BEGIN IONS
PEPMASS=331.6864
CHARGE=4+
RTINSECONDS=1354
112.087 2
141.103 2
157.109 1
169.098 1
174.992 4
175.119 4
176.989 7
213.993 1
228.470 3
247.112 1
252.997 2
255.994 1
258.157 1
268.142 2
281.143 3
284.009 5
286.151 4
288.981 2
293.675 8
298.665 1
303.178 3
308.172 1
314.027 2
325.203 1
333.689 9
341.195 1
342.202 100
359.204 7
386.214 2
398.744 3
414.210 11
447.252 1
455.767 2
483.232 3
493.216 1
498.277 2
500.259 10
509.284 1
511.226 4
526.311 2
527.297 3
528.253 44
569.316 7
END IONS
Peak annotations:
175.12,y1+
359.20,y3+
258.16,y4++
293.68,y5++
342.20,y6++
228.47,y6+++
398.74,y7++
455.77,y8++
286.15,b2+
414.21,b3+
528.25,b4+
157.11,y1-H2O+
341.20,y3-H2O+
498.28,y4-NH3+
569.32,y5-NH3+
333.69,y6-NH3++
447.25,y8-NH3++
268.14,b2-H2O+
511.23,b4-NH3+
386.21,a3+
500.26,a4+
141.10,internal PA-CO
169.10,internal PA
509.28,internal PARPS
112.09,immonium R-NH3
Proposed sequence: REQNLPARPSR
Confidence in the match: confident, 99%
PTMs: none; Theoretical neutral mass: 1322.7167 Da; Residues the ladder does not order: R1-E2, P9-S10

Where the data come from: Origin (species): Homo sapiens. The digest was prepared with trypsin. MS/MS fragmentation: HCD.